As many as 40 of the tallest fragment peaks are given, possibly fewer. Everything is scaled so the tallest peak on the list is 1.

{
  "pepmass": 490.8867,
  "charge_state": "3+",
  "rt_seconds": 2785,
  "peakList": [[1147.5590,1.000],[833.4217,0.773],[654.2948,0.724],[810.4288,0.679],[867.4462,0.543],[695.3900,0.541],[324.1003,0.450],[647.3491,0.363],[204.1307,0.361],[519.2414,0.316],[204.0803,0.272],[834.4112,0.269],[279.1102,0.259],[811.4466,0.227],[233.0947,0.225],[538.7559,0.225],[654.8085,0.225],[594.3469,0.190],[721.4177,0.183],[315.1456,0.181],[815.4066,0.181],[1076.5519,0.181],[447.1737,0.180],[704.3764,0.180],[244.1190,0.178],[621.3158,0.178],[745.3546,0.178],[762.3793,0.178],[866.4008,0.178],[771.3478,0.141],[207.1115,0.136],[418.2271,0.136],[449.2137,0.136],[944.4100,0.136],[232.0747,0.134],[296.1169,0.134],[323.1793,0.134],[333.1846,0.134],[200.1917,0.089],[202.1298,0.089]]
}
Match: YC(cam)AGWADKWEGK (99%)
Chemical formula: C67H91N17O19S; Matched intensity: 46%; Backbone bonds with an ion: 7 of 11
Explained peaks: 1147.5590 = y10; 833.4217 = y7; 654.2948 = y11²⁺; 324.1003 = b2; 647.3491 = y5; 204.1307 = y2; 204.0803 = internal C(cam)A-CO; 538.7559 = y9²⁺; 315.1456 = internal AGW; 815.4066 = y7-H2O; 745.3546 = y6-NH3; 762.3793 = y6; 232.0747 = internal C(cam)A

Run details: The sample was prepared from Oncorhynchus mykiss. The peptides come from proteins digested with trypsin. Instrument of acquisition: TripleTOF 5600.